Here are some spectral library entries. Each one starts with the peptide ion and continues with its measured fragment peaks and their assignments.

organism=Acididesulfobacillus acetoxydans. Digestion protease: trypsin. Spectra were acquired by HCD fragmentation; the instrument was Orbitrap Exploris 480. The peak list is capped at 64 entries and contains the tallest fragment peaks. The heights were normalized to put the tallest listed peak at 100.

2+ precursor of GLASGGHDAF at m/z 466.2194
110.072,8 = immonium H
120.082,9 = immonium F
127.051,10
129.103,40
130.087,13
131.082,3
136.076,8
143.118,100 = a2
147.114,23
155.046,9
159.078,6
166.087,7 = y1
169.135,4
171.114,49 = b2
172.073,26
175.120,6
183.114,4
197.130,5
201.125,3
218.151,5
240.136,9
242.152,9 = b3
247.148,5
253.094,4
260.198,7
311.148,4
339.149,8
367.137,6 = internal GGHD
369.186,4
382.184,4
410.181,10
416.255,4
426.228,5
428.289,20
438.175,7
454.169,12
489.211,8 = y4
493.290,5
507.198,6
521.286,5
525.206,30
555.321,6
555.823,27
556.325,27
568.252,4
578.236,4
596.242,14
603.255,16 = y6
612.367,4
640.443,8
672.284,6
690.287,25 = y7
702.487,4
737.361,8
738.363,11
743.311,8 = y8-H2O
761.325,35 = y8
778.333,5
803.502,12
823.448,4
831.509,4
850.447,7
851.447,10
964.534,6
Estimated probability: 0.99

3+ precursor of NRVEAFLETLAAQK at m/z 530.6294
102.056,4 = immonium E
110.071,3
120.081,17 = immonium F
129.103,15 = y1-H2O
130.131,4
136.077,5 = b2^2
147.113,6 = y1
173.130,5
183.150,100
187.145,5
211.145,29
215.142,7
217.137,4
226.157,6
244.166,40
245.132,4
294.185,5
312.194,16
346.211,4 = y3
362.212,5
367.596,3
391.238,5
392.205,3
417.247,6 = y4
459.260,4
488.289,44
499.265,4 = b4
521.312,5
521.816,7
544.352,5
570.304,10 = b5
572.349,8
574.331,4
617.362,6
631.378,7 = y6
635.357,21
689.383,4
717.366,24 = b6
742.418,4 = y7-H2O
748.445,13
760.423,8 = y7
771.427,3
802.454,4
830.454,4 = b7
849.494,97
849.650,3
859.458,5
962.575,20
Estimated probability: 0.99